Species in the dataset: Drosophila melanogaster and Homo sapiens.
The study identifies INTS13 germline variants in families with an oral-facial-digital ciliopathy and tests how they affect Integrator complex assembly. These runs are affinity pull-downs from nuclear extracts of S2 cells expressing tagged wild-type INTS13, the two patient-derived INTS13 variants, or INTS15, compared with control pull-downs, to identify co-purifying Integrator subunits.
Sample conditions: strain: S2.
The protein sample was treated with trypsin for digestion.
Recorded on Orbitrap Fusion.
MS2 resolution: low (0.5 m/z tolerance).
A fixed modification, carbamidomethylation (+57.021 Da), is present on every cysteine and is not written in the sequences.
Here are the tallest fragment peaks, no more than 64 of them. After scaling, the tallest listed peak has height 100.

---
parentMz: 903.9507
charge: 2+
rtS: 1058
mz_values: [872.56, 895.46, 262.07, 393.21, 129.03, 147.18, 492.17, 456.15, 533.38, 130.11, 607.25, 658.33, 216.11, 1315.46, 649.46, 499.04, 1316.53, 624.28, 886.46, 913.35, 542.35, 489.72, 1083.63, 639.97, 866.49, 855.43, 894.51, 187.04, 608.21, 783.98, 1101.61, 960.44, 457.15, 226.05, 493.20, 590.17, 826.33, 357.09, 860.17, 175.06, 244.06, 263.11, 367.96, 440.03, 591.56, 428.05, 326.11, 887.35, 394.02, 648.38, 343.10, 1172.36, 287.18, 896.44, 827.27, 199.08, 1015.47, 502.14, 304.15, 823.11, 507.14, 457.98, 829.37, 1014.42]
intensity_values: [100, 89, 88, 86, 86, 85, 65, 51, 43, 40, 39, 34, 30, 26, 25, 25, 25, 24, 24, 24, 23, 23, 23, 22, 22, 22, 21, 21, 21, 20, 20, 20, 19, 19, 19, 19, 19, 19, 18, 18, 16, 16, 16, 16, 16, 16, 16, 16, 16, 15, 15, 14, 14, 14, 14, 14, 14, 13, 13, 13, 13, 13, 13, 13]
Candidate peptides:
- RGELPATTSTSVDVMDK: 99%
Modified residues: none
Formula: C74H127N21O29S
Theoretical neutral mass: 1805.8829 Da
Error: +2.2 ppm
Intensity explained: 46%
Bond coverage: 12 of 16
From protein: Eukaryotic translation initiation factor 3 subunit C (eIF3c, A1ZAX1)
Position in protein: 500-516
Organism: Drosophila melanogaster
Interpreted peaks:
  147.18 y1+
  262.07 y2+
  393.21 y3+
  492.17 y4+
  607.25 y5+
  343.10 b3+
  456.15 b4+
  624.28 b6+
  826.33 b8+
  913.35 b9+
  1014.42 b10+
  1101.61 b11+
  1315.46 b13+
  658.33 b13++
  244.06 y2-H2O+
  590.17 y5-NH3+
  326.11 b3-NH3+
  129.03 a1+
  394.02 y3+ 13C
  457.15 b4+ 13C
  493.20 y4+ 13C
  1316.53 b13+ 13C